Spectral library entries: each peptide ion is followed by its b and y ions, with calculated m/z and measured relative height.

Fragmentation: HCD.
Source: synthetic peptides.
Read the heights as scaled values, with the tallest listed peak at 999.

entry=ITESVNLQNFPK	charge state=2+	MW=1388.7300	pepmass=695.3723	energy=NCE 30
M/Z | Relative intensity | label
860.46 | 999 | y7+
1046.56 | 849 | y9+
1175.61 | 749 | y10+
244.17 | 529 | y2+
215.14 | 470 | b2+
633.34 | 380 | y5+
959.53 | 370 | y8+
746.42 | 340 | y6+
1276.65 | 300 | y11+
505.28 | 290 | y4+
391.23 | 200 | y3+
431.21 | 100 | b4+
147.11 | 80 | y1+
344.18 | 60 | b3+
644.33 | 50 | b6+
588.31 | 30 | y10++
638.83 | 30 | y11++
757.41 | 30 | b7+
530.28 | 20 | b5+
1146.58 | 20 | b10+

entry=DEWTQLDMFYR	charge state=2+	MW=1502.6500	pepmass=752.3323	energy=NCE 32
M/Z | Relative intensity | label
1073.51 | 999 | y8+
844.40 | 769 | y6+
972.46 | 769 | y7+
731.32 | 659 | y5+
616.29 | 619 | y4+
245.08 | 320 | b2+
485.25 | 230 | y3+
175.12 | 220 | y1+
338.18 | 180 | y2+
431.16 | 180 | b3+
1259.59 | 170 | y9+
532.20 | 140 | b4+
630.30 | 30 | y9++
660.26 | 20 | b5+
773.35 | 20 | b6+

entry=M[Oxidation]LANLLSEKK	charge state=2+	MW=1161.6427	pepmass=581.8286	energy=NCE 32
M/Z | Relative intensity | label
902.53 | 999 | y8+
261.13 | 589 | b2+
831.49 | 529 | y7+
332.16 | 380 | b3+
491.28 | 380 | y4+
604.37 | 350 | y5+
275.21 | 300 | y2+
717.45 | 200 | y6+
147.11 | 150 | y1+
559.29 | 150 | b5+
1015.61 | 130 | y9+
446.21 | 90 | b4+
404.25 | 80 | y3+
451.77 | 70 | y8++
508.31 | 50 | y9++
672.37 | 30 | b6+
416.25 | 20 | y7++

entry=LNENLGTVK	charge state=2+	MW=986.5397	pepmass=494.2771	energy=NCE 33
M/Z | Relative intensity | label
874.46 | 999 | y8+
760.42 | 899 | y7+
404.25 | 509 | y4+
631.38 | 430 | y6+
228.13 | 390 | b2+
147.11 | 380 | y1+
517.33 | 350 | y5+
246.18 | 150 | y2+
347.23 | 130 | y3+
357.18 | 70 | b3+
471.22 | 70 | b4+
841.44 | 40 | b8+
437.74 | 20 | y8++

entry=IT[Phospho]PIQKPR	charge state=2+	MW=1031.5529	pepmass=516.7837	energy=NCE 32
M/Z | Relative intensity | label
369.73 | 999 | y6++
738.46 | 869 | y6+
528.33 | 500 | y4+
641.41 | 300 | y5+
272.17 | 160 | y2+
295.11 | 160 | b2+
400.27 | 160 | y3+
175.12 | 90 | y1+
321.21 | 40 | y5++
460.24 | 30 | y7++

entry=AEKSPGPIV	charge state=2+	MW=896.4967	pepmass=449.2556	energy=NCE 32
M/Z | Relative intensity | label
570.29 | 999 | b6+
334.17 | 360 | b7++
482.30 | 270 | y5+
697.42 | 250 | y7+
118.09 | 210 | y1+
201.09 | 150 | b2+
416.21 | 70 | b4+
780.43 | 70 | b8+
328.22 | 60 | y3+
569.33 | 60 | y6+
826.47 | 50 | y8+
285.65 | 40 | b6++
231.17 | 30 | y2+
329.18 | 30 | b3+
385.24 | 20 | y4+
667.34 | 20 | b7+

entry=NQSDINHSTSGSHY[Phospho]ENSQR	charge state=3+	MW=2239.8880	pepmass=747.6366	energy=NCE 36
M/Z | Relative intensity | label
876.32 | 999 | y6+
243.11 | 899 | b2+
633.30 | 719 | y5+
785.31 | 699 | y13++
507.20 | 659 | y7++
716.78 | 629 | y12++
999.90 | 559 | y17++
504.25 | 490 | y4+
175.12 | 460 | y1+
842.33 | 430 | y14++
390.21 | 340 | y3+
1013.38 | 310 | y7+
1432.55 | 310 | y12+
1244.47 | 290 | y10+
622.74 | 280 | y10++
898.87 | 270 | y15++
1157.44 | 260 | y9+
1345.52 | 260 | y11+
445.17 | 240 | b4+
673.26 | 240 | y11++
956.38 | 240 | y16++
550.71 | 190 | y8++
579.22 | 190 | y9++
303.18 | 150 | y2+
1100.42 | 150 | y8+
330.14 | 140 | b3+
558.25 | 60 | b5+
1228.52 | 60 | b12+
683.29 | 30 | b13++
809.35 | 30 | b7+
896.39 | 30 | b8+

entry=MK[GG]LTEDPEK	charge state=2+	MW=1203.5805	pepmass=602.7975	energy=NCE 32
M/Z | Relative intensity | label
831.41 | 999 | y7+
373.21 | 989 | y3+
718.33 | 490 | y6+
832.39 | 380 | b6+
487.27 | 180 | b3+
147.11 | 170 | y1+
488.24 | 140 | y4+
537.28 | 130 | y8++
1073.55 | 130 | y8+
617.28 | 100 | y5+
276.16 | 80 | y2+
588.32 | 30 | b4+
717.36 | 30 | b5+
1058.48 | 20 | b8+

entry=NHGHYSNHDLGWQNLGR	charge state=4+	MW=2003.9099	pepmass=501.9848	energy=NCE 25
M/Z | Relative intensity | label
616.76 | 999 | b11++
459.27 | 899 | y4+
709.80 | 350 | b12++
531.71 | 330 | b9++
473.54 | 320 | b12+++
232.14 | 300 | y2+
587.33 | 300 | y5+
345.22 | 250 | y3+
588.25 | 190 | b10++
773.83 | 190 | b13++
354.81 | 150 | b9+++
516.22 | 150 | b13+++
830.85 | 120 | b14++
252.11 | 110 | b2+
392.50 | 100 | b10+++
411.51 | 100 | b11+++
474.20 | 90 | b8++
554.24 | 80 | b14+++
830.43 | 60 | y7+
598.30 | 50 | y10++
230.14 | 30 | y4++
175.12 | 20 | y1+
223.60 | 20 | b4++
446.19 | 20 | b4+
294.17 | 10 | y5++